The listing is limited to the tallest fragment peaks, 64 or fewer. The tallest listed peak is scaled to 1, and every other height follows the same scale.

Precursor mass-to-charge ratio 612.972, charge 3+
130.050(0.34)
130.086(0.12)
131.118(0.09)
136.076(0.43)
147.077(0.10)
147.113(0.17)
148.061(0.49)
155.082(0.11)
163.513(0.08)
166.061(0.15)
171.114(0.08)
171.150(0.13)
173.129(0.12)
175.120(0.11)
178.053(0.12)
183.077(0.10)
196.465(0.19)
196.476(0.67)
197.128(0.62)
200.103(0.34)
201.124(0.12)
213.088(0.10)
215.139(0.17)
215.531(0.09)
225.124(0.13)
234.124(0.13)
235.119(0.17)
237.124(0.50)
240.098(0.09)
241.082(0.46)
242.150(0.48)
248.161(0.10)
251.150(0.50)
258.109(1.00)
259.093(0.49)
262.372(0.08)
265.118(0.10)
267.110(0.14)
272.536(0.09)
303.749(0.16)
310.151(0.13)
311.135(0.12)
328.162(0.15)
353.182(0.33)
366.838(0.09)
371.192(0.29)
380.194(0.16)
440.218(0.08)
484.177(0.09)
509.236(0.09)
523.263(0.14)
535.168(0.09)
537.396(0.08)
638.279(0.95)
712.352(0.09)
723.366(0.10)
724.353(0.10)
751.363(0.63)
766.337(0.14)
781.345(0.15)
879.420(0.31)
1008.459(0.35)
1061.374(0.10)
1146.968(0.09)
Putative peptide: LHEEEIQELQAQIQE - confident, 99%
Formula: C78H125N21O30 | Matched intensity: 41% | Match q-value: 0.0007 | Observed mass: 1835.894 Da | Residues whose order the peaks leave open: L1-H2, L9-Q14
Fragment annotation: 130.050 is y1-H2O; 148.061 is y1; 251.150 is b2; 258.109 is y2-H2O; 259.093 is y2-NH3; 328.162 is internal-QAQ; 371.192 is y3-H2O; 380.194 is b3; 440.218 is b7 2+; 509.236 is b4; 638.279 is b5; 723.366 is a6; 751.363 is b6; 879.420 is b7; 1008.459 is b8

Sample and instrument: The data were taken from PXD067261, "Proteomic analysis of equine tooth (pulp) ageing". organism=Equus caballus. Recorded for this sample: material: dental pulp of cheek tooth; extract: guanidine hydrochloride extract. Proteins were digested with trypsin. Instrument = Q Exactive HF.